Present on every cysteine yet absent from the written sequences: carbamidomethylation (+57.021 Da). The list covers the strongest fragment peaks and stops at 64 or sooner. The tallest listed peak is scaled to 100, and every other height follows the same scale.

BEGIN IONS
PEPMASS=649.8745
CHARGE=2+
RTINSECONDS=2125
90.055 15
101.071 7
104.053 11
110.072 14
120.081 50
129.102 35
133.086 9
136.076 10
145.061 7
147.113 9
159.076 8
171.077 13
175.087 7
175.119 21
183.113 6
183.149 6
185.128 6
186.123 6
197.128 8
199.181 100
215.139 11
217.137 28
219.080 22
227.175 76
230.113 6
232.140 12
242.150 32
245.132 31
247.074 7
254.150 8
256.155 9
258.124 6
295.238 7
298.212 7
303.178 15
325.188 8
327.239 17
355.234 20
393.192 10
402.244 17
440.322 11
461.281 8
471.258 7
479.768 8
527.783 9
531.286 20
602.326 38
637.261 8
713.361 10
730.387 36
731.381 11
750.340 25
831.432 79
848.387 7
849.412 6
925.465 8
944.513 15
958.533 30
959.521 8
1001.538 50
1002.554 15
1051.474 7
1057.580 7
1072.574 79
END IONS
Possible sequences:
1) LLAGLTQAEVAGR (99%)
Chemical formula: C56H99N17O18; Calculated monoisotopic mass: 1297.7354 Da; Error: -0.7 ppm; Explained intensity: 58%; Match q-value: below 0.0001; Observed mass: 1297.734 Da
Ion assignments: y_1 175.119, y_2 232.140, y_3 303.178, y_4 402.244, y_5 531.286, y_6 602.326, y_7 730.387, y_8 831.432, y_9 944.513, y_10 1001.538, y_11 1072.574, b_2 227.175, b_3 298.212, b_4 355.234, y_7-NH3 713.361, y_11-H2O 2+ 527.783, a_2 199.181, a_4 327.239, internal LA 185.128, internal LT-H2O 197.128, internal LT 215.139, internal TQ 230.113, internal LAG 242.150, imm(Q) 101.071
Likely interfering peptide: DMNSVIEDMSR [z=2] - b_2 247.074, y_3 393.192, y_5 637.261, y_6 750.340, y_7 849.412

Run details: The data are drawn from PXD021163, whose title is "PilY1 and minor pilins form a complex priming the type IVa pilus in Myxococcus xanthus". The sample derives from Myxococcus xanthus DK 1622. Conditions of this sample: strain: DK1622 derivative. Proteins were subjected to digestion with trypsin. Note that the instrument was Q Exactive.